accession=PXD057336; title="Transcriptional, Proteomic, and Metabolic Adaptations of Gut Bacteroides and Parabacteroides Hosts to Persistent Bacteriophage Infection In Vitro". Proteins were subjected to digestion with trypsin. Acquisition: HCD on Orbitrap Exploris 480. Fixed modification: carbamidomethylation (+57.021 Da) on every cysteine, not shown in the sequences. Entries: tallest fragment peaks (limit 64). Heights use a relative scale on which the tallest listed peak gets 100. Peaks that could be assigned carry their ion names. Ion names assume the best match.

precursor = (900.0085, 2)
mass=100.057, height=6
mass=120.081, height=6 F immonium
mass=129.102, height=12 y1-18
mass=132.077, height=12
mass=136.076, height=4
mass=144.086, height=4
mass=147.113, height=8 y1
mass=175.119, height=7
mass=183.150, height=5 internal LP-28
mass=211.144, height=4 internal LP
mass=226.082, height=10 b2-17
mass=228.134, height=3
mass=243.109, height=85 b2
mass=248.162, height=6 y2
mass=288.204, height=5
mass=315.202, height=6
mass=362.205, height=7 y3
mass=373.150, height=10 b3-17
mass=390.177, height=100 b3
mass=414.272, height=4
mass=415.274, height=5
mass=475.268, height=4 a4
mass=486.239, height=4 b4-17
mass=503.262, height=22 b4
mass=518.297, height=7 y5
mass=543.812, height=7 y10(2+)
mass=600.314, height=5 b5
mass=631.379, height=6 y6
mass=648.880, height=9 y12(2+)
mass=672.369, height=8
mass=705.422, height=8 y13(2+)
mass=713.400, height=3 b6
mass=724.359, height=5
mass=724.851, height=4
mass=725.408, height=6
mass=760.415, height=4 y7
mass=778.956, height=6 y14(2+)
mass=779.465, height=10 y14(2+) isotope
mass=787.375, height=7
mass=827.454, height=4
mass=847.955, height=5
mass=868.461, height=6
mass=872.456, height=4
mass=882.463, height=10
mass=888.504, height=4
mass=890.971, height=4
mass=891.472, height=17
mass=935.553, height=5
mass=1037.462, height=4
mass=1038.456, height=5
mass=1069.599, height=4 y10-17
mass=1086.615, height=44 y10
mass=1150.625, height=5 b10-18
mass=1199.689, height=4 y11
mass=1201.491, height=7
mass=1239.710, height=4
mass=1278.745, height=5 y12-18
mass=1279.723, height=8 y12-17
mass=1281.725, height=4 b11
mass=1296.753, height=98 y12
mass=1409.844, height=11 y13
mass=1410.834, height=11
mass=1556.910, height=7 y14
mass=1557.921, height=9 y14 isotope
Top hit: NQFLPIPTKELGVNTK (very strong)
PTMs: none
Cleavages seen: 11 of 15
Order not fixed by the main ion series: N1-Q2, P7-K9, G12-V13